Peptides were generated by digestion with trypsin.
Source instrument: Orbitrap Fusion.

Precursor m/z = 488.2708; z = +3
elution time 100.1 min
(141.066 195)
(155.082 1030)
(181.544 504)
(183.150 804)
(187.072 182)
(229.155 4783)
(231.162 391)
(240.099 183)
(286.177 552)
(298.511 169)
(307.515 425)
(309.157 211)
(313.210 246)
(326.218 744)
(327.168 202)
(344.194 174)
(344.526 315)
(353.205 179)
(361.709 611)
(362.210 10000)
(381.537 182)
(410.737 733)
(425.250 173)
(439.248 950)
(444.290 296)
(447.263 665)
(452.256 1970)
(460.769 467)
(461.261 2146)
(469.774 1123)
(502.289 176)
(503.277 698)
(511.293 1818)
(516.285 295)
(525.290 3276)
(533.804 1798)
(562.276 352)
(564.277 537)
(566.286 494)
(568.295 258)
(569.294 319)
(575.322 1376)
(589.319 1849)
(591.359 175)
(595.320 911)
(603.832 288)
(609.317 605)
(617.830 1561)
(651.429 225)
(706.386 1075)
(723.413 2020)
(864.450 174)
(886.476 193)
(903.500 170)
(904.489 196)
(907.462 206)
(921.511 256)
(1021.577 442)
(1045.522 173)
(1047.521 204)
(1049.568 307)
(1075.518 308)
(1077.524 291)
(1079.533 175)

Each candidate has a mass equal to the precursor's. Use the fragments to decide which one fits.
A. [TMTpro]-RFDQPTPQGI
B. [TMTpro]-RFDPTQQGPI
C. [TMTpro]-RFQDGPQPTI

Chosen: B ([TMTpro]-RFDPTQQGPI). Compare the matched b and y ions: 5 for A, 12 for B and 2 for C.

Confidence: 0.99
Fragment assignments:
internal GP	155.082
y2	229.155
b1^2+	231.162
y3	286.177
internal PTQ-H2O	309.157
internal PTQ	327.168
b3-H2O^2+	353.205
b3^2+	362.210
b4^2+	410.737
b5-H2O^2+	452.256
b5^2+	461.261
b6-H2O^2+	516.285
b6^2+	525.290
b7^2+	589.319
b2-NH3	591.359
b8-NH3^2+	609.317
b8^2+	617.830
b3-NH3	706.386
b3	723.413
b5-H2O	903.500
b5-NH3	904.489
b5	921.511
a6	1021.577
b6	1049.568